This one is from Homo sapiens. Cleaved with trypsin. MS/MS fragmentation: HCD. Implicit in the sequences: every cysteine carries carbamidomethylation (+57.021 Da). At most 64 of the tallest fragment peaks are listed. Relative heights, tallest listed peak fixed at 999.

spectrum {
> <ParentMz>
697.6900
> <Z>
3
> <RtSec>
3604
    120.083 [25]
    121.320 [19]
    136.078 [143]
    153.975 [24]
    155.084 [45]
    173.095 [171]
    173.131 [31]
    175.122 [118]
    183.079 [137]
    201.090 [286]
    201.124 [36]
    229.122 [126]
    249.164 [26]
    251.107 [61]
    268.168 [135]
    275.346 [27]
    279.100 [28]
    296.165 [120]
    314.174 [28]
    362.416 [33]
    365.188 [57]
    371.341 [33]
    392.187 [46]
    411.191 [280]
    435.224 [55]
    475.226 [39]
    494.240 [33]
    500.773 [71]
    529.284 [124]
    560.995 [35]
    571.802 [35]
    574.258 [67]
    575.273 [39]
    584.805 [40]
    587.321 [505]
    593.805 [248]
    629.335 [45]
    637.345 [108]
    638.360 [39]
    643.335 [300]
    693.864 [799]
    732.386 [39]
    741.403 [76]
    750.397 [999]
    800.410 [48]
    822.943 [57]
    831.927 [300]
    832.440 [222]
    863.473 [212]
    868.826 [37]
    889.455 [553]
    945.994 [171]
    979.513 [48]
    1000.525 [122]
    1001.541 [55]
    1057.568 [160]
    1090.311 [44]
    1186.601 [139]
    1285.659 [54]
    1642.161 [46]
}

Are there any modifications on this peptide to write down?
None to report.

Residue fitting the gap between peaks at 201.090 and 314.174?
The interval measures 113.084 and matches leucine or isoleucine (L/I), residue mass 113.084.

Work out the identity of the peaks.
  175.12 y1
  587.32 y5
  863.47 y7
  1000.53 y8
  500.77 y8++
  1057.57 y9
  529.28 y9++
  1186.60 y10
  593.81 y10++
  1285.66 y11
  643.34 y11++
  693.86 y12++
  750.40 y13++
  831.93 y14++
  889.46 y15++
  945.99 y16++
  201.09 b2
  314.17 b3
  732.39 y6-H2O
  584.81 y10-H2O++
  741.40 y13-H2O++
  822.94 y14-H2O++
  183.08 b2-H2O
  296.17 b3-H2O
  411.19 b4-H2O
  574.26 b5-H2O
  173.10 a2
  173.13 TV-CO internal
  201.12 TV internal
  229.12 ID internal
  251.11 DY-CO internal
  279.10 DY internal
  392.19 IDY internal
  136.08 imm(Y)

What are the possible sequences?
{"EAIDYLTVEGHIYPTVDR": 0.99}

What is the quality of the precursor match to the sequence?
Taking 697.6846 as the calculated m/z, the error equals +7.7 ppm.